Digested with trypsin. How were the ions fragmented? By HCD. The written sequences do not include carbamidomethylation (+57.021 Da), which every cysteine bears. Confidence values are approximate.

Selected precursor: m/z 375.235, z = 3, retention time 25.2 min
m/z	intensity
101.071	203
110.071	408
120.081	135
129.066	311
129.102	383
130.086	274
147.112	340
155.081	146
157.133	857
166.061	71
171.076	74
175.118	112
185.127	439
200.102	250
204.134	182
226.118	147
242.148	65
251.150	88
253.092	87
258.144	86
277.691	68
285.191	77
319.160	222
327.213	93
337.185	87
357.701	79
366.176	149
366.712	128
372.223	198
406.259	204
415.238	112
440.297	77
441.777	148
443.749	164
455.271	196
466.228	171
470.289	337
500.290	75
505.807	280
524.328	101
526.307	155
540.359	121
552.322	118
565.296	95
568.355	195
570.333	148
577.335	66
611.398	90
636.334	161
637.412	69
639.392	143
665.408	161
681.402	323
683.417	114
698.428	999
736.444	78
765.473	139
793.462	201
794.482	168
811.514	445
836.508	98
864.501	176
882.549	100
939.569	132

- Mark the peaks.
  {"y1": 147.112, "y3": 372.223, "y6": 698.428, "y7": 811.514, "y7^2": 406.259, "y8": 882.549, "y8^2": 441.777, "y9": 939.569, "y9^2": 470.289, "y10^2": 505.807, "b2": 185.127, "b3": 242.148, "b7": 639.392, "y1-18": 129.102, "y1-17": 130.086, "y2-17": 258.144, "y6-17": 681.402, "y7-17": 794.482, "a2": 157.133, "a7": 611.398, "internal-AG": 129.066, "internal-AGA": 200.102, "internal-PQ": 226.118, "internal-LGR": 327.213, "internal-LGRL": 440.297, "Q immonium": 101.071}

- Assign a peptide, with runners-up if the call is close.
  1. LAGALGRLPQK: 99%

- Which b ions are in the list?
  b2, b3 and b7.

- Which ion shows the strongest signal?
  m/z 698.428 represents y6, namely the last 6 residues (GRLPQK), charge 1+.

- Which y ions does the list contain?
  y1, y3, y6, y7, y8, y9 and y10.